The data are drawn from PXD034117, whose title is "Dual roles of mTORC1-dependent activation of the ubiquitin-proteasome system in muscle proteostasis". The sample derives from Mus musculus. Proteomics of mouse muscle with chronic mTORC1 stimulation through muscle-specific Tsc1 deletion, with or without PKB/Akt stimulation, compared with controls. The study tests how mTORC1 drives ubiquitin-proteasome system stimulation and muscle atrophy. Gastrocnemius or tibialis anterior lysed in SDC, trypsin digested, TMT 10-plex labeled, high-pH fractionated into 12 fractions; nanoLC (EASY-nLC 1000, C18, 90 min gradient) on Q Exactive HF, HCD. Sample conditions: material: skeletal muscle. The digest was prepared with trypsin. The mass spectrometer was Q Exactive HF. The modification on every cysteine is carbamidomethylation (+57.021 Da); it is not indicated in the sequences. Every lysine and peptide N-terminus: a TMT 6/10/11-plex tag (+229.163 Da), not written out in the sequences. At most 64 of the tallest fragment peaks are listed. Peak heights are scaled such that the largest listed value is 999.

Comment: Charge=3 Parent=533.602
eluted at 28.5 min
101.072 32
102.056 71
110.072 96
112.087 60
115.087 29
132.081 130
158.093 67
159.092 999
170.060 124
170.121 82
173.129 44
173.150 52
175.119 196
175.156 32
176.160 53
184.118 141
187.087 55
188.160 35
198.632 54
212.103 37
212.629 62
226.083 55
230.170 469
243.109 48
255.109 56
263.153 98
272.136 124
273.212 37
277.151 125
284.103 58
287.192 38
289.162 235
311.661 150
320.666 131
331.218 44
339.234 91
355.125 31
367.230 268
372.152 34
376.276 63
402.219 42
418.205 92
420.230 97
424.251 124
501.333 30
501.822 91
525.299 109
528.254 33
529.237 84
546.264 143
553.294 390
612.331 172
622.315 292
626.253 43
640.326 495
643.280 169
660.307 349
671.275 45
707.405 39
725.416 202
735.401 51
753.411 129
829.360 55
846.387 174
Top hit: HGESLWNQENR - very strong, 99%
Share of listed intensity explained: 80% | Cleavages seen: 10 of 10 | Protein match: Phosphoglycerate mutase 2 (Pgam2, O70250) | Protein's organism: Mus musculus
Annotated peaks: Q immonium = 101.072, E immonium = 102.056, H immonium = 110.072, R-17 immonium = 112.087, y1-17 = 158.093, W immonium = 159.092, y1 = 175.119, b1^2+ = 184.118, b2^2+ = 212.629, cleaved tag = 230.170, NQ internal = 243.109, y2-17 = 272.136, b3^2+ = 277.151, y2 = 289.162, b4-18^2+ = 311.661, b4^2+ = 320.666, a1 = 339.234, b1 = 367.230, NQE internal = 372.152, y3 = 418.205, b2 = 424.251, a3 = 525.299, y4-18 = 528.254, y4-17 = 529.237, y4 = 546.264, b3 = 553.294, a4 = 612.331, b4-18 = 622.315, b4 = 640.326, y5-17 = 643.280, y5 = 660.307, a5 = 725.416, b5-18 = 735.401, b5 = 753.411, y6-17 = 829.360, y6 = 846.387